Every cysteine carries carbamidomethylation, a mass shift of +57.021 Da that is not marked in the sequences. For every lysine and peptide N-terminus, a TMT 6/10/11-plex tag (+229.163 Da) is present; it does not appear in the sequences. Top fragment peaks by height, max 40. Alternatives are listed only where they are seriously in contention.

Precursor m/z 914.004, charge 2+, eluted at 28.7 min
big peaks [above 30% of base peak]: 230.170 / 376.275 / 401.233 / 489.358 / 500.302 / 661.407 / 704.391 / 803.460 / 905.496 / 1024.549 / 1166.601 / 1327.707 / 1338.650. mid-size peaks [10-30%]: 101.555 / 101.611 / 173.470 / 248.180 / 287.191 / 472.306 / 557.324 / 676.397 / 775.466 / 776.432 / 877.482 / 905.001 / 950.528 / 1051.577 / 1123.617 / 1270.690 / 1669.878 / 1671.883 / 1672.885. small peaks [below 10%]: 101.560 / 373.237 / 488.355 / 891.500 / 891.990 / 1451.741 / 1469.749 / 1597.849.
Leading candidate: GNVGFVFTN[Deamidated]GDLK (confidence 99%)
Modified residues: deamidation on N9
Theoretical neutral mass: 1825.9980 Da
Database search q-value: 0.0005
Protein: 60S acidic ribosomal protein P0 (CTHT_0067070, G0SGP3)
Taxon: Chaetomium thermophilum
Measured neutral mass: 1825.993 Da
Order not fixed by the main ion series: G10-D11
Marked peaks: cleaved tag (230.170), b1 (287.191), a2 (373.237), y1 (376.275), b2 (401.233), a3 (472.306), y2 (489.358), b3 (500.302), b4 (557.324), y4 (661.407), a5 (676.397), b5 (704.391), a6 (775.466), y5 (776.432), b6 (803.460), y6 (877.482), prec-18^2 (905.001), prec-17^2 (905.496), b7 (950.528), y7 (1024.549), b8 (1051.577), y8 (1123.617), b9 (1166.601), y9 (1270.690), y10 (1327.707), b11 (1338.650), b12 (1451.741)

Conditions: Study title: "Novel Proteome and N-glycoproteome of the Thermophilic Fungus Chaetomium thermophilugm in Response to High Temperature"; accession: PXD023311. Sample origin: Thermochaetoides thermophila. Conditions of this sample: strain: CGMCC 3.17990; material: mycelium; medium: CCM medium; time: 3 days growth; temperature: 30, 50 and 55 °C mixed in one TMT set; fraction: 4. Enzyme used for proteolysis: trypsin. Data were collected with HCD fragmentation on Q Exactive Plus.